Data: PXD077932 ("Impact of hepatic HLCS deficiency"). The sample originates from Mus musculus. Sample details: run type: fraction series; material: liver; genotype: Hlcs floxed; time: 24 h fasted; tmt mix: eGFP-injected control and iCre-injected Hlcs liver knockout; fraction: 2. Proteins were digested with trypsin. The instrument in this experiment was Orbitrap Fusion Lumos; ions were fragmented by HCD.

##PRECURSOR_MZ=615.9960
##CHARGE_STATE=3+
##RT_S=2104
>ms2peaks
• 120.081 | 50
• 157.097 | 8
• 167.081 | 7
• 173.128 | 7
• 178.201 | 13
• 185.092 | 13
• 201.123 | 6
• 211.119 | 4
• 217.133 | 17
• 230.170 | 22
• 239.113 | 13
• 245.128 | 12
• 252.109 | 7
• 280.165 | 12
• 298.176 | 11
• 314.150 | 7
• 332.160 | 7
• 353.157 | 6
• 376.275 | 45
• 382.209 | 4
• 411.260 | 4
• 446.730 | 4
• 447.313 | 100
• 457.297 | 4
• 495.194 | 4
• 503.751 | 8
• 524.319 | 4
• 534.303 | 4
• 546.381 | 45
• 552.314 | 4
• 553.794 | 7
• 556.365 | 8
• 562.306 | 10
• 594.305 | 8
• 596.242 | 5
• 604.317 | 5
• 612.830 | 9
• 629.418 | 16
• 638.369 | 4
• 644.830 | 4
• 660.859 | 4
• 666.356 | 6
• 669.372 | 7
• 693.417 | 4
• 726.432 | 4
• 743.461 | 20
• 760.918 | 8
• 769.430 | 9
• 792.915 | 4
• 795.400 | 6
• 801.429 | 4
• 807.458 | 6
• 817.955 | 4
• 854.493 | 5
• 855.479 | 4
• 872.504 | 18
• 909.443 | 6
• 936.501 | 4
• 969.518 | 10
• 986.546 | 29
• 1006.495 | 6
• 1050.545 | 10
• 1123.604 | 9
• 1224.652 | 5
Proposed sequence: FPSLLTHNENM[+15.9949]VAK[+229.1629]
Reliability: very high, 99%
Molecular formula: C79[13C]4H133N20[15N]O24S; Bond coverage: 11 of 13; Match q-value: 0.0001; Protein: Large ribosomal subunit protein uL1 (Rpl10a, P53026); Location: 134-147; Organism: Mus musculus; Measured neutral mass: 1844.966 Da; Order not shown by the fragments: F1-P2
Marked peaks: immonium F = 120.081 | PS-CO internal = 157.097 | PS-H2O internal = 167.081 | SL-CO internal = 173.128 | PS internal = 185.092 | SL internal = 201.123 | TH-CO internal = 211.119 | a2 = 217.133 | intact tag = 230.170 | TH internal = 239.113 | b2 = 245.128 | HN internal = 252.109 | PSL-H2O internal = 280.165 | PSL internal = 298.176 | b3-H2O = 314.150 | b3 = 332.160 | THN internal = 353.157 | y1 = 376.275 | PSLL internal = 411.260 | y2 = 447.313 | HNEN internal = 495.194 | y3 = 546.381 | y8-CH4SO++ = 562.306 | y8++ = 594.305 | y9-CH4SO++ = 612.830 | y4-CH4SO = 629.418 | y9++ = 644.830 | y4 = 693.417 | y5-CH4SO = 743.461 | y12-CH4SO++ = 769.430 | y12-NH3++ = 792.915 | y12++ = 801.429 | y5 = 807.458 | y6-CH4SO = 872.504 | y6 = 936.501 | y7-CH4SO = 986.546 | y7 = 1050.545 | y8-CH4SO = 1123.604 | y9-CH4SO = 1224.652